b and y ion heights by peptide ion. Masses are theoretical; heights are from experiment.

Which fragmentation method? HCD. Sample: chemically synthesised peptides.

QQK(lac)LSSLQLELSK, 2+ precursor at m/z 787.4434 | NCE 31
- Masse 147.113, Int. 628 <y1+>
- Masse 234.145, Int. 534 <y2+>
- Masse 257.124, Int. 559 <b2+>
- Masse 347.229, Int. 461 <y3+>
- Masse 457.241, Int. 616 <b3+>
- Masse 476.271, Int. 130 <y4+>
- Masse 493.269, Int. 55 <b8++>
- Masse 589.356, Int. 321 <y5+>
- Masse 614.333, Int. 47 <b10++>
- Masse 659.385, Int. 227 <y11++>
- Masse 717.414, Int. 269 <y6+>
- Masse 830.498, Int. 149 <y7+>
- Masse 917.530, Int. 353 <y8+>
- Masse 1004.562, Int. 999 <y9+>
- Masse 1098.615, Int. 88 <b9+>
- Masse 1117.646, Int. 635 <y10+>
- Masse 1317.762, Int. 300 <y11+>
- Masse 1427.774, Int. 45 <b12+>

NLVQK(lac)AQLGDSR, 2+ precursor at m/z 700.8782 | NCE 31
- Masse 175.119, Int. 999 <y1+>
- Masse 228.134, Int. 473 <b2+>
- Masse 262.151, Int. 384 <y2+>
- Masse 327.203, Int. 207 <b3+>
- Masse 377.178, Int. 12 <y3+>
- Masse 434.199, Int. 170 <y4+>
- Masse 547.283, Int. 115 <y5+>
- Masse 570.306, Int. 87 <b10++>
- Masse 643.857, Int. 13 <y11++>
- Masse 726.414, Int. 62 <b6+>
- Masse 746.379, Int. 288 <y7+>
- Masse 854.473, Int. 15 <b7+>
- Masse 946.495, Int. 306 <y8+>
- Masse 967.557, Int. 10 <b8+>
- Masse 1024.579, Int. 6 <b9+>
- Masse 1074.554, Int. 457 <y9+>
- Masse 1139.605, Int. 47 <b10+>
- Masse 1173.622, Int. 96 <y10+>

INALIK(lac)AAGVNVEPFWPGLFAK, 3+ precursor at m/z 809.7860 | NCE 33
- Masse 147.113, Int. 30 <y1+>
- Masse 183.113, Int. 23 <y3++>
- Masse 218.150, Int. 49 <y2+>
- Masse 228.134, Int. 202 <b2+>
- Masse 268.166, Int. 96 <y5++>
- Masse 299.171, Int. 448 <b3+>
- Masse 316.692, Int. 13 <y6++>
- Masse 363.231, Int. 21 <b6++>
- Masse 365.218, Int. 107 <y3+>
- Masse 398.750, Int. 12 <b7++>
- Masse 409.732, Int. 12 <y7++>
- Masse 412.255, Int. 250 <b4+>
- Masse 434.269, Int. 10 <b8++>
- Masse 462.779, Int. 24 <b9++>
- Masse 478.302, Int. 33 <y4+>
- Masse 512.313, Int. 7 <b10++>
- Masse 525.340, Int. 67 <b5+>
- Masse 531.792, Int. 115 <y9++>
- Masse 535.324, Int. 55 <y5+>
- Masse 596.313, Int. 23 <y10++>
- Masse 618.869, Int. 17 <b12++>
- Masse 632.377, Int. 999 <y6+>
- Masse 725.456, Int. 103 <b6+>
- Masse 796.493, Int. 94 <b7+>
- Masse 818.456, Int. 326 <y7+>
- Masse 867.530, Int. 60 <b8+>
- Masse 924.551, Int. 117 <b9+>
- Masse 965.524, Int. 93 <y8+>
- Masse 1023.620, Int. 60 <b10+>
- Masse 1062.577, Int. 767 <y9+>
- Masse 1137.663, Int. 44 <b11+>
- Masse 1191.620, Int. 130 <y10+>
- Masse 1236.731, Int. 21 <b12+>
- Masse 1290.688, Int. 34 <y11+>
- Masse 1404.731, Int. 31 <y12+>
- Masse 1560.821, Int. 11 <y14+>
- Masse 1702.895, Int. 7 <y16+>

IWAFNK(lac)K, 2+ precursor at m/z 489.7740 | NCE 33
- Masse 147.113, Int. 97 <y1+>
- Masse 300.171, Int. 192 <b2+>
- Masse 347.229, Int. 325 <y2+>
- Masse 371.208, Int. 34 <b3+>
- Masse 433.232, Int. 32 <y6++>
- Masse 461.272, Int. 232 <y3+>
- Masse 608.340, Int. 337 <y4+>
- Masse 679.377, Int. 999 <y5+>
- Masse 865.457, Int. 326 <y6+>

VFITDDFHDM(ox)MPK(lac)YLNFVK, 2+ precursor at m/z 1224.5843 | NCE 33
- Masse 147.113, Int. 337 <y1+>
- Masse 246.181, Int. 246 <y2+>
- Masse 247.144, Int. 999 <b2+>
- Masse 393.250, Int. 205 <y3+>
- Masse 507.293, Int. 258 <y4+>
- Masse 620.377, Int. 146 <y5+>
- Masse 1080.609, Int. 279 <y8+>
- Masse 1090.484, Int. 328 <b9+>
- Masse 1368.560, Int. 186 <b11+>

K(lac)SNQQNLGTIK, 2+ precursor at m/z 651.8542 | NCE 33
- Masse 147.113, Int. 361 <y1+>
- Masse 260.197, Int. 224 <y2+>
- Masse 288.155, Int. 518 <b2+>
- Masse 361.245, Int. 154 <y3+>
- Masse 386.683, Int. 18 <b6++>
- Masse 402.198, Int. 314 <b3+>
- Masse 418.266, Int. 659 <y4+>
- Masse 443.225, Int. 32 <b7++>
- Masse 508.280, Int. 19 <y9++>
- Masse 530.257, Int. 180 <b4+>
- Masse 531.350, Int. 341 <y5+>
- Masse 645.393, Int. 521 <y6+>
- Masse 658.315, Int. 79 <b5+>
- Masse 772.358, Int. 65 <b6+>
- Masse 773.452, Int. 458 <y7+>
- Masse 901.510, Int. 345 <y8+>
- Masse 942.464, Int. 13 <b8+>
- Masse 1015.553, Int. 940 <y9+>
- Masse 1043.512, Int. 22 <b9+>
- Masse 1102.585, Int. 999 <y10+>
- Masse 1156.596, Int. 15 <b10+>

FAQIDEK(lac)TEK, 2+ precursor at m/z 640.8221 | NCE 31
- Masse 147.113, Int. 403 <y1+>
- Masse 219.113, Int. 746 <b2+>
- Masse 276.155, Int. 118 <y2+>
- Masse 347.171, Int. 604 <b3+>
- Masse 353.685, Int. 8 <y5++>
- Masse 377.203, Int. 331 <y3+>
- Masse 575.282, Int. 16 <b5+>
- Masse 577.319, Int. 347 <y4+>
- Masse 706.362, Int. 414 <y5+>
- Masse 821.389, Int. 999 <y6+>
- Masse 934.473, Int. 928 <y7+>
- Masse 1005.489, Int. 33 <b8+>
- Masse 1062.531, Int. 323 <y8+>
- Masse 1133.568, Int. 147 <y9+>

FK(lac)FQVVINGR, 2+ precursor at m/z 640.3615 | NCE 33
- Masse 175.119, Int. 77 <y1+>
- Masse 232.140, Int. 29 <y2+>
- Masse 346.183, Int. 79 <y3+>
- Masse 348.192, Int. 416 <b2+>
- Masse 459.267, Int. 138 <y4+>
- Masse 495.260, Int. 92 <b3+>
- Masse 558.336, Int. 250 <y5+>
- Masse 623.319, Int. 21 <b4+>
- Masse 657.404, Int. 276 <y6+>
- Masse 722.387, Int. 16 <b5+>
- Masse 785.463, Int. 371 <y7+>
- Masse 821.456, Int. 6 <b6+>
- Masse 932.531, Int. 999 <y8+>
- Masse 1132.647, Int. 37 <y9+>

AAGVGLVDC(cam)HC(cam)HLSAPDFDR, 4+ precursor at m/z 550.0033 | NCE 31
- Masse 143.081, Int. 849 <b2+>
- Masse 175.119, Int. 999 <y1+>
- Masse 200.103, Int. 445 <b3+>
- Masse 219.111, Int. 172 <y3++>
- Masse 290.146, Int. 62 <y2+>
- Masse 325.151, Int. 66 <y5++>
- Masse 353.174, Int. 89 <y9+++>
- Masse 356.193, Int. 317 <b5+>
- Masse 360.669, Int. 21 <y6++>
- Masse 404.185, Int. 51 <y7++>
- Masse 437.214, Int. 613 <y3+>
- Masse 614.607, Int. 186 <y15+++>
- Masse 649.294, Int. 530 <y5+>
- Masse 683.372, Int. 101 <b8+>
- Masse 695.821, Int. 141 <b13++>
- Masse 720.331, Int. 168 <y6+>
- Masse 757.817, Int. 213 <y12++>
- Masse 807.363, Int. 623 <y7+>
- Masse 815.330, Int. 646 <y13++>
- Masse 864.865, Int. 467 <y14++>
- Masse 920.447, Int. 260 <y8+>
- Masse 921.406, Int. 27 <y15++>
- Masse 949.917, Int. 626 <y16++>
- Masse 1057.506, Int. 21 <y9+>
- Masse 1140.492, Int. 26 <b11+>
- Masse 1217.537, Int. 182 <y10+>
- Masse 1629.653, Int. 23 <y13+>

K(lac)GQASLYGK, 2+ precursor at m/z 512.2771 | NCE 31
- Masse 147.113, Int. 419 <y1+>
- Masse 204.134, Int. 999 <y2+>
- Masse 229.124, Int. 33 <b4++>
- Masse 258.145, Int. 511 <b2+>
- Masse 284.160, Int. 15 <y5++>
- Masse 329.182, Int. 45 <b6++>
- Masse 367.198, Int. 855 <y3+>
- Masse 386.203, Int. 527 <b3+>
- Masse 410.714, Int. 12 <b7++>
- Masse 412.219, Int. 52 <y8++>
- Masse 439.224, Int. 95 <b8++>
- Masse 457.241, Int. 135 <b4+>
- Masse 480.282, Int. 153 <y4+>
- Masse 544.273, Int. 37 <b5+>
- Masse 567.314, Int. 410 <y5+>
- Masse 638.351, Int. 510 <y6+>
- Masse 657.357, Int. 34 <b6+>
- Masse 766.409, Int. 304 <y7+>
- Masse 820.420, Int. 47 <b7+>
- Masse 823.431, Int. 891 <y8+>

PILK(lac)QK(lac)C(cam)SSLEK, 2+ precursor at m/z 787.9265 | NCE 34
- Masse 147.113, Int. 359 <y1+>
- Masse 211.144, Int. 660 <b2+>
- Masse 276.155, Int. 180 <y2+>
- Masse 324.228, Int. 434 <b3+>
- Masse 389.239, Int. 296 <y3+>
- Masse 524.344, Int. 999 <b4+>

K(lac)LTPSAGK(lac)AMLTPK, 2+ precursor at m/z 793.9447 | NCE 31
- Masse 147.113, Int. 362 <y1+>
- Masse 244.166, Int. 407 <y2+>
- Masse 314.207, Int. 669 <b2+>
- Masse 345.213, Int. 67 <y3+>
- Masse 415.255, Int. 999 <b3+>
- Masse 458.297, Int. 31 <y4+>
- Masse 538.294, Int. 122 <y10++>
- Masse 586.821, Int. 280 <y11++>
- Masse 589.338, Int. 46 <y5+>
- Masse 637.345, Int. 133 <y12++>
- Masse 660.375, Int. 86 <y6+>
- Masse 917.512, Int. 158 <y8+>
- Masse 927.515, Int. 7 <b8+>
- Masse 988.550, Int. 133 <y9+>
- Masse 1075.582, Int. 205 <y10+>
- Masse 1172.634, Int. 883 <y11+>
- Masse 1273.682, Int. 512 <y12+>
- Masse 1386.766, Int. 21 <y13+>

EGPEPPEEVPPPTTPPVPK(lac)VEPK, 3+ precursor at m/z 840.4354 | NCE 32
- Masse 147.113, Int. 615 <y1+>
- Masse 187.071, Int. 72 <b2+>
- Masse 244.166, Int. 421 <y2+>
- Masse 284.124, Int. 258 <b3+>
- Masse 373.208, Int. 90 <y3+>
- Masse 385.226, Int. 295 <y6++>
- Masse 413.167, Int. 178 <b4+>
- Masse 434.761, Int. 38 <y7++>
- Masse 472.277, Int. 102 <y4+>
- Masse 531.813, Int. 999 <y9++>
- Masse 582.337, Int. 33 <y10++>
- Masse 607.272, Int. 260 <b6+>
- Masse 672.393, Int. 47 <y5+>
- Masse 681.387, Int. 71 <y12++>
- Masse 729.914, Int. 204 <y13++>
- Masse 736.315, Int. 222 <b7+>
- Masse 769.445, Int. 843 <y6+>
- Masse 778.440, Int. 114 <y14++>
- Masse 865.357, Int. 261 <b8+>
- Masse 964.426, Int. 916 <b9+>
- Masse 965.567, Int. 583 <y8+>
- Masse 1024.515, Int. 75 <b19++>
- Masse 1061.479, Int. 138 <b10+>
- Masse 1062.619, Int. 605 <y9+>
- Masse 1264.715, Int. 63 <y11+>
- Masse 1361.767, Int. 284 <y12+>
- Masse 1457.679, Int. 30 <b14+>
- Masse 1458.820, Int. 23 <y13+>